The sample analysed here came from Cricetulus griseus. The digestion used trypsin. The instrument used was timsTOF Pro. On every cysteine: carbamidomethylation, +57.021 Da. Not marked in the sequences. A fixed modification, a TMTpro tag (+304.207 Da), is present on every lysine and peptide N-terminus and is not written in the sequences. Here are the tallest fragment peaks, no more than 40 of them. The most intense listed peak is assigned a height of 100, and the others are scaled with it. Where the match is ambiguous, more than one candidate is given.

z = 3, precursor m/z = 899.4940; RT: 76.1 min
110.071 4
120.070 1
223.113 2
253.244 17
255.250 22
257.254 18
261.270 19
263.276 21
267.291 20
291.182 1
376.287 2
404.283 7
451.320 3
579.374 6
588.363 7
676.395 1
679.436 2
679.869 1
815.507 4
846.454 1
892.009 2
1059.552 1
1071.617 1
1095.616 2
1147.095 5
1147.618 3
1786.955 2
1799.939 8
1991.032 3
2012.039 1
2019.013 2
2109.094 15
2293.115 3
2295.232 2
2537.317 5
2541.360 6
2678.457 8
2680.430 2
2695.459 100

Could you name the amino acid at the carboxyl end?
Lysine (K)

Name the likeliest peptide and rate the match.
VPSPPQGQGSVSEAQQHVQK (confidence 99%)

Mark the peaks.
2109.09 y17 | 404.28 b1 | 588.36 b3 | 579.37 y2 | 1147.10 y19^2 | 815.51 y4 | 110.07 imm H | 451.32 y1 | 1991.03 a17 | 376.29 a1 | 2019.01 b17 | 1786.96 y14 | 1095.62 b8 | 1071.62 y6 | 2012.04 y16 | 1059.55 b18^2 | 679.87 y9^2

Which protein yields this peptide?
NADH dehydrogenase [ubiquinone] flavoprotein 3, mitochondrial (Ndufv3, G3HLE5), residues 127 to 146.